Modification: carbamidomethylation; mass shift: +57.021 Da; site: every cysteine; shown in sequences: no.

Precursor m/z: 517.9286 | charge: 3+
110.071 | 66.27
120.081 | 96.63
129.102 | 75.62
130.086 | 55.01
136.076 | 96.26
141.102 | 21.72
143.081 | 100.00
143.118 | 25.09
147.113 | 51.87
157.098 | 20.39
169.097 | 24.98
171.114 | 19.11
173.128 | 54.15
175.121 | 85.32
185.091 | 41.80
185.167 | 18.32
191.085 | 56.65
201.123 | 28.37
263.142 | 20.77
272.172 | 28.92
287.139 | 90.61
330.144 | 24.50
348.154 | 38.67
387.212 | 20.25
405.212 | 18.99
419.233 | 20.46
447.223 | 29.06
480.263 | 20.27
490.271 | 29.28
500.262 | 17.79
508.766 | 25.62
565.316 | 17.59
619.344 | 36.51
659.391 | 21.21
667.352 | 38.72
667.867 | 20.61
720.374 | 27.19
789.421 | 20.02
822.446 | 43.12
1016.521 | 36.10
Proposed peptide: SMGFIGHYLDQKR
Match probability: 99%
Next best: none in contention
PTMs: none | Formula: C69H106N20O19S | Calculated monoisotopic mass: 1550.7664 Da | Explained intensity: 39% | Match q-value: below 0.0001 | Measured neutral mass: 1550.764 Da | Order taken from the database: S1-M2, G3-F4, L9-K12
Ions assigned: 175.121 is y1, 659.391 is y5, 822.446 is y6, 480.263 is y7++, 1016.521 is y8, 508.766 is y8++, 565.316 is y9++, 667.352 is y11++, 500.262 is y8-NH3++, 191.085 is a2, 110.071 is imm(H), 120.081 is imm(F), 136.076 is imm(Y)

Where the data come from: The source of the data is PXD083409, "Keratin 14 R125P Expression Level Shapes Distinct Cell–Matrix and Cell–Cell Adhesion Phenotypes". Sample origin: Homo sapiens. Experimental condition: material: integrin adhesion complexes from keratinocytes; time: 72 h culture; extract: DTBP-crosslinked integrin adhesion complex isolation, in-gel trypsin digestion. The sample was digested using trypsin. Recorded on Q Exactive HF.